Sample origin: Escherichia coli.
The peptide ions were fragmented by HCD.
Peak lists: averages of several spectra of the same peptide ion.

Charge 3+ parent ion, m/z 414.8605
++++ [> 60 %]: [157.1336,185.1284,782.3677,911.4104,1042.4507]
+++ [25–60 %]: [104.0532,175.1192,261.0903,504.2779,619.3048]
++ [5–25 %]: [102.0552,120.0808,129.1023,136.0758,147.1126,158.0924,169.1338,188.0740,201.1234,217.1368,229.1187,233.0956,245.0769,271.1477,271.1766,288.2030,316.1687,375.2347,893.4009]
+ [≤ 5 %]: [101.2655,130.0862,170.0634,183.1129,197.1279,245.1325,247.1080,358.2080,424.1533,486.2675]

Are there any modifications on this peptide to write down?
Yes, specifically oxidation on M3.

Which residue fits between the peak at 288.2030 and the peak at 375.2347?
The gap is 87.0317, which matches serine (S), residue mass 87.0320.

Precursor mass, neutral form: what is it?
1241.560 Da, from (m/z − 1.00728) × 3.

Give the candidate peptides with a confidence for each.
* ALM(+15.99)EYDESLR - 0.99

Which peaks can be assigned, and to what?
102.0552 Imm-E, 104.0532 Imm-M, 136.0758 Imm-Y, 157.1336 a2, 158.0924 y1-NH3, 175.1192 y1, 183.1129 internal SL-H2O, 185.1284 b2, 201.1234 internal SL, 245.0769 internal DE, 271.1766 y2-NH3, 288.2030 y2, 358.2080 y3-NH3, 375.2347 y3, 486.2675 y4-H2O, 504.2779 y4, 619.3048 y5, 782.3677 y6, 893.4009 y7-H2O, 911.4104 y7

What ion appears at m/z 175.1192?
The peak at m/z 175.1192 is the ion y1, which here means the last residue (R), charge 1+.